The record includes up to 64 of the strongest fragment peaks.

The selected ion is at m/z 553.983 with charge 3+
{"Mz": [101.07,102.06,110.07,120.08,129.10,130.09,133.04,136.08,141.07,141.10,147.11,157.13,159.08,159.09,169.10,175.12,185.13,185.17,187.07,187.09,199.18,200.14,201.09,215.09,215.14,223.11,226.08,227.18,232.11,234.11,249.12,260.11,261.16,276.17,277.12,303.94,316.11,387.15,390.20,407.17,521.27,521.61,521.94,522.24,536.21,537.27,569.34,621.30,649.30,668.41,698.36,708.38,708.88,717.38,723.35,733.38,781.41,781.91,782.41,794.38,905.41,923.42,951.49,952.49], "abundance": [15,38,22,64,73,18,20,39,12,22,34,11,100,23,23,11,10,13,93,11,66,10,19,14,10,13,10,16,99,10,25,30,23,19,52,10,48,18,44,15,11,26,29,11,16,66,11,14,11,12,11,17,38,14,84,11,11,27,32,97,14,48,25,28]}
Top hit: LIQNSPNLHVFHLK (confidence 0.55) / something else (confidence 0.45)
Precursor neutral mass: 1658.927 Da
Peak labels: immonium Q (101.07) | immonium H (110.07) | immonium F (120.08) | y1-H2O (129.10) | y1-NH3 (130.09) | y1 (147.11) | a2 (199.18) | b2 (227.18) | y12-H2O++ (708.38) | y12-NH3++ (708.88) | y12++ (717.38)

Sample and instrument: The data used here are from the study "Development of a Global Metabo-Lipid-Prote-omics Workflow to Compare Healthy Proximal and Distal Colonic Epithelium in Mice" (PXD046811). Source organism: Mus musculus. Proximal and distal colonic epithelium of healthy wild-type mice were compared using a combined metabolomics, lipidomics and proteomics workflow. Each colon region was sampled from four mice in three biopsies each. The proteomics data are label-free. MTBE/MeOH/NH4Cl extraction; protein pellet lysed in urea, reduced, alkylated, trypsin digested, C18 desalted; nanoLC Q Exactive HF-X, DDA, positive mode. Experimental condition: genotype: wild type; health: healthy. Protease used: trypsin. For these measurements the instrument was Q Exactive HF-X and fragmentation was done by HCD.